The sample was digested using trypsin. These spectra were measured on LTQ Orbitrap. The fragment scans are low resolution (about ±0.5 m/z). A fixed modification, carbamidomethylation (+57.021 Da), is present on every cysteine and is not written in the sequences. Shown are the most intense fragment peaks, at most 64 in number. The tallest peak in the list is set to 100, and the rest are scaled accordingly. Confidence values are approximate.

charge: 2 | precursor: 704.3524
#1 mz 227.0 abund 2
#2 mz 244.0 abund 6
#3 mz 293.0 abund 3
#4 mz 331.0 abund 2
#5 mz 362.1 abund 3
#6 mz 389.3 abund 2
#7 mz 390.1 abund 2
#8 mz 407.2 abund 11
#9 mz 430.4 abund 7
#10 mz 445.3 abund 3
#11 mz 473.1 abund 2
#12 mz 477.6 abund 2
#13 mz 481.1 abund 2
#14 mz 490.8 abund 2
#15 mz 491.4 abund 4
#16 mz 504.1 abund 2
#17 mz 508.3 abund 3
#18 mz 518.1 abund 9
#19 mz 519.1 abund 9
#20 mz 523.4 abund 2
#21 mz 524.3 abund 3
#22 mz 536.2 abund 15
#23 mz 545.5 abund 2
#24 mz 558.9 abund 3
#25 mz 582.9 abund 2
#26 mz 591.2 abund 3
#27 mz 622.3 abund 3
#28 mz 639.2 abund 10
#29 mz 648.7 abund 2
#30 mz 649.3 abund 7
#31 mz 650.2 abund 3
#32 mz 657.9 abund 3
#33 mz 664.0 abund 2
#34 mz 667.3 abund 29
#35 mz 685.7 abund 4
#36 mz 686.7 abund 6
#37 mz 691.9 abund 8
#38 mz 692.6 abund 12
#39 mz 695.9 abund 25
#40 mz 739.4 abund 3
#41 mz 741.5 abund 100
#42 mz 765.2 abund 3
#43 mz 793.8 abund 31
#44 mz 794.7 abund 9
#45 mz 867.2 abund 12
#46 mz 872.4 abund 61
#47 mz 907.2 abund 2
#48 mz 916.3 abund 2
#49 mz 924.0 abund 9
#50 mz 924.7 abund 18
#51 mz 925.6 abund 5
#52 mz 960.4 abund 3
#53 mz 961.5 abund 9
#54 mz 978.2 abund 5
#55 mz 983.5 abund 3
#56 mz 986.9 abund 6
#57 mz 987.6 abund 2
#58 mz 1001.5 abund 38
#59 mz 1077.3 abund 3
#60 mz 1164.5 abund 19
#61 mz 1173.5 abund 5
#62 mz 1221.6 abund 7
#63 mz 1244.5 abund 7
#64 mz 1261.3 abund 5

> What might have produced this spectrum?
WGYEMPVDVLAK
Reliability: confident, 99%

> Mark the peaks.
[(244.0, "b2"), (389.3, "b3-H2O"), (407.2, "b3"), (430.4, "y4"), (508.3, "a4"), (518.1, "b4-H2O"), (519.1, "b4-NH3"), (536.2, "b4"), (545.5, "y5"), (582.9, "y10++"), (639.2, "a5"), (649.3, "b5-H2O"), (650.2, "b5-H2O isotope"), (667.3, "b5"), (741.5, "y7"), (872.4, "y8"), (960.4, "b8-H2O"), (978.2, "b8"), (983.5, "y9-H2O"), (1001.5, "y9"), (1077.3, "b9"), (1164.5, "y10"), (1221.6, "y11")]

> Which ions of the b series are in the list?
b2, b3, b4, b5, b8 and b9.

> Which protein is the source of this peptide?
Proteasome subunit alpha type-6 (PAA1, Q9LSU3), residues 105 to 116; the same sequence is also encoded elsewhere (other genes: 1).

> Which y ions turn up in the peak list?
y4, y5, y7, y8, y9, y10 and y11.

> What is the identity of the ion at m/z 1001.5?
m/z 1001.5 represents y9, namely the last 9 residues (EMPVDVLAK), charge 1+.